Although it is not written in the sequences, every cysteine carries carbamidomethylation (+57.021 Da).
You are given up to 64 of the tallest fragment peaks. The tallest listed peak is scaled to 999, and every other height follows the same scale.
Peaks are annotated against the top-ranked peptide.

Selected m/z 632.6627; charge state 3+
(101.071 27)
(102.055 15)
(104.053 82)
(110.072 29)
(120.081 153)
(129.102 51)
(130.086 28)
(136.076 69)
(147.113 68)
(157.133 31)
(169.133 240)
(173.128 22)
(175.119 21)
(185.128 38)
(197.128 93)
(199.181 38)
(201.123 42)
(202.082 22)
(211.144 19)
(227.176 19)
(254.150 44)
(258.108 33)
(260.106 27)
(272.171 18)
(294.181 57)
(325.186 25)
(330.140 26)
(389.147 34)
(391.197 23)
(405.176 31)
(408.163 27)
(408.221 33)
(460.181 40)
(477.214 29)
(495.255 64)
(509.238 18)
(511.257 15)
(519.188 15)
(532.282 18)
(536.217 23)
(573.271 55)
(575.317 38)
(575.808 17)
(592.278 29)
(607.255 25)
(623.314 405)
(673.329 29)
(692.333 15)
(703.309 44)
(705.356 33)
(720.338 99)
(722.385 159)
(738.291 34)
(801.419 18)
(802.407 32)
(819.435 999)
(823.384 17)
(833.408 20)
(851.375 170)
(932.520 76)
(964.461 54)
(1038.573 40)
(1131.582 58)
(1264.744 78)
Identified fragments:
147.11	y1 +K
294.18	y2 +F
408.22	y3 +N
495.26	y4 +S
623.31	y6 +GA
722.39	y7 +V
819.44	y8 +P
932.52	y9 +L
185.13	b2 +LA
573.27	b5 +MQE
720.34	b6 +F
851.38	b7 +M
964.46	b8 +I
129.10	y1-H2O
130.09	y1-NH3
391.20	y3-NH3
705.36	y7-NH3
801.42	y8-H2O
802.41	y8-NH3
703.31	b6-NH3
157.13	a2
823.38	a7
169.13	int(PV-CO)
197.13	int(PV)
199.18	int(IL-CO)
202.08	int(SN)
211.14	int(LP)
227.18	int(IL)
254.15	int(PVG)
258.11	int(QE)
260.11	int(MQ)
325.19	int(PVGA)
330.14	int(GASN)
389.15	int(MQE)
405.18	int(QEF)
536.22	int(MQEF)
101.07	immonium Q
102.06	immonium E
104.05	immonium M
120.08	immonium F
Peptide matches:
- LAMQEFMILPVGASNFK, probability 0.99
Modified residues: none
Formula: C87H138N20O23S2
Theoretical neutral mass: 1894.9685 Da
Mass error: -1.2 ppm
Bond coverage: 12 of 16
Taxon: Danio rerio
Residues whose order the peaks leave open: L1-A2, M3-E5, G12-A13

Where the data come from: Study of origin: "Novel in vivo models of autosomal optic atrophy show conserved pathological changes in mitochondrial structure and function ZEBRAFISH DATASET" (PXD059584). Organism: Danio rerio. Digestion of the proteins employed trypsin. The instrument in this experiment was Q Exactive. Where isotope peaks gave a fragment's charge, it was converted to its singly charged m/z.